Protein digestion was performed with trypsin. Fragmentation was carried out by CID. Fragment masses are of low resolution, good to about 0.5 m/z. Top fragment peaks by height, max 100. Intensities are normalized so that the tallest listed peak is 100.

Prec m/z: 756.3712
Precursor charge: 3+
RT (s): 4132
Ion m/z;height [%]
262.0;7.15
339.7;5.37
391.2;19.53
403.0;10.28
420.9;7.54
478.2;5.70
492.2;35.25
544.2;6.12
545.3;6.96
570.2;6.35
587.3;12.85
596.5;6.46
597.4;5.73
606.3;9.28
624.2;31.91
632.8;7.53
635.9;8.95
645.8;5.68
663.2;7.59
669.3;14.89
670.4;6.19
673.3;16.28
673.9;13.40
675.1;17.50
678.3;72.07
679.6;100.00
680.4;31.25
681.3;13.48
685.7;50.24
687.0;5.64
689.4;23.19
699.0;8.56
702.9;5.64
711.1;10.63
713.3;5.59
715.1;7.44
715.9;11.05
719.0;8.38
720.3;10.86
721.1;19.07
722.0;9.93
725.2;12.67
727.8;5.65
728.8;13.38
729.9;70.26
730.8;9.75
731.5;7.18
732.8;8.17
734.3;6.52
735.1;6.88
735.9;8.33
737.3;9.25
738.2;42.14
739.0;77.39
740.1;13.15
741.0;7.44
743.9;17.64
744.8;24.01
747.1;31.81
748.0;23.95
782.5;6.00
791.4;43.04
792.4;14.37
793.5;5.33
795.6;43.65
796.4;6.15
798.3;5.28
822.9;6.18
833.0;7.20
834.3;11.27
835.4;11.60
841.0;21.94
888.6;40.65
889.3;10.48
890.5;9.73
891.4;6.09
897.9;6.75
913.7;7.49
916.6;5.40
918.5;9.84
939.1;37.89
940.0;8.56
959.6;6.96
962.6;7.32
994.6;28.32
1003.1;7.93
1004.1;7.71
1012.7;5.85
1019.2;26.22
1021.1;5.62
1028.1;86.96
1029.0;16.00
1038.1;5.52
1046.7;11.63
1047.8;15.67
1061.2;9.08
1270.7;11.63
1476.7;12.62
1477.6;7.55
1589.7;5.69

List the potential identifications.
* LVPYNPAYQDESVLWTESR: 0.99

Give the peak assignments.
262.0 -> y2+; 391.2 -> y3+; 492.2 -> y4+; 678.3 -> y5+; 339.7 -> y5++; 791.4 -> y6+; 841.0 -> y14++; 897.9 -> y15++; 1028.1 -> y17++; 587.3 -> b5+; 918.5 -> b8+; 645.8 -> b11++; 689.4 -> b12++; 1476.7 -> b13+; 739.0 -> b13++; 1589.7 -> b14+; 795.6 -> b14++; 888.6 -> b15++; 939.1 -> b16++; 959.6 -> y8-H2O+; 1019.2 -> y17-H2O++; 570.2 -> b5-NH3+; 737.3 -> b7-H2O+; 729.9 -> b13-H2O++; 994.6 -> b17-H2O++; 1038.1 -> b18-H2O++; 1046.7 -> b9+ or b18++; 1477.6 -> b13+ M+1

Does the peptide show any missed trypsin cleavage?
No site was missed.